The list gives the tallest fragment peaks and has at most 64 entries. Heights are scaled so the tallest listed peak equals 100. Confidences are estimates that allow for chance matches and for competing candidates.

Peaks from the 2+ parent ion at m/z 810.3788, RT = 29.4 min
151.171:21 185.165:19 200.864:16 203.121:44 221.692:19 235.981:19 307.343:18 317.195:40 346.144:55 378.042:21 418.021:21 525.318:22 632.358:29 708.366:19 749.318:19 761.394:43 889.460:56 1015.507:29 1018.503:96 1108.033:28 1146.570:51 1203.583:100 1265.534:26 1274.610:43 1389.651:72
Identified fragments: a2 (203.121); y3 (317.195); b3 (346.144); y6 (632.358); y7 (761.394); y8 (889.460); y9 (1018.503); y10 (1146.570); y11 (1203.583); y12 (1274.610); y13 (1389.651)
What it could be:
* MVDAGQEQEAMLAAR: near certain
Modifications: none; Theoretical neutral mass: 1618.7443 Da; Error: -0.8 ppm; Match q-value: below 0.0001; From protein: Translation initiation factor IF-2 (infB, A0A0D8FYI4); Taxon: Ferrimicrobium acidiphilum; Neutral mass: 1618.743 Da; Stretches of unproven order: M1-V2, A10-L12, A13-R15

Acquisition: Biological source: Ferrimicrobium acidiphilum DSM 19497. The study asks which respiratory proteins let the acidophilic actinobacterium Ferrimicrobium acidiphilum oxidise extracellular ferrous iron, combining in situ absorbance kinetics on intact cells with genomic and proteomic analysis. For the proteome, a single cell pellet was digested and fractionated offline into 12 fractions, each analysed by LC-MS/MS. Sample conditions: strain: DSM 19497; material: cells. Protein cleavage by trypsin. Data were collected with HCD fragmentation on Orbitrap Fusion.